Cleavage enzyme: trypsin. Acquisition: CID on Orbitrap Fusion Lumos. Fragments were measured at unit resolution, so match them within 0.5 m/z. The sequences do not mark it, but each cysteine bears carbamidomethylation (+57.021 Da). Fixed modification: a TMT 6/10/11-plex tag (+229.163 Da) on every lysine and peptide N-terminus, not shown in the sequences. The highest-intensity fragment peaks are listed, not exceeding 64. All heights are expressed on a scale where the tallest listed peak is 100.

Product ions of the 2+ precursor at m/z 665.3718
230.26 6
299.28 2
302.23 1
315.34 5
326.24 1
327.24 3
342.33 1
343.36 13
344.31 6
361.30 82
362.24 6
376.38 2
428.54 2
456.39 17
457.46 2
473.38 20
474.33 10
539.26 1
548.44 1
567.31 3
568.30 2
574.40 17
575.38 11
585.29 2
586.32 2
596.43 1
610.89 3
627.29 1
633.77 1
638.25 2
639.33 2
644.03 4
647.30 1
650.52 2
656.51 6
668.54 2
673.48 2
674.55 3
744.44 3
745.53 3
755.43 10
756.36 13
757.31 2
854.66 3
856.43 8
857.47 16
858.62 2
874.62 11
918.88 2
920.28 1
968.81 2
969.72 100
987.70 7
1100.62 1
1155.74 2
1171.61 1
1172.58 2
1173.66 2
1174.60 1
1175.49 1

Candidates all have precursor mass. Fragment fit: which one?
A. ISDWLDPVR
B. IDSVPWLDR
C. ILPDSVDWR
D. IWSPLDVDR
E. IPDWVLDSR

C

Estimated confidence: near certain
Peak labels: 315.34 -> a1; 343.36 -> b1; 361.30 -> y2; 362.24 -> y2 iso1; 456.39 -> b2; 457.46 -> b2 iso1; 575.38 -> y4; 656.51 -> prec-H2O^2; 668.54 -> b4; 755.43 -> b5; 854.66 -> b6; 856.43 -> y7-H2O; 857.47 -> y7-NH3; 858.62 -> y7-NH3 iso1; 874.62 -> y7; 969.72 -> b7; 987.70 -> y8; 1155.74 -> b8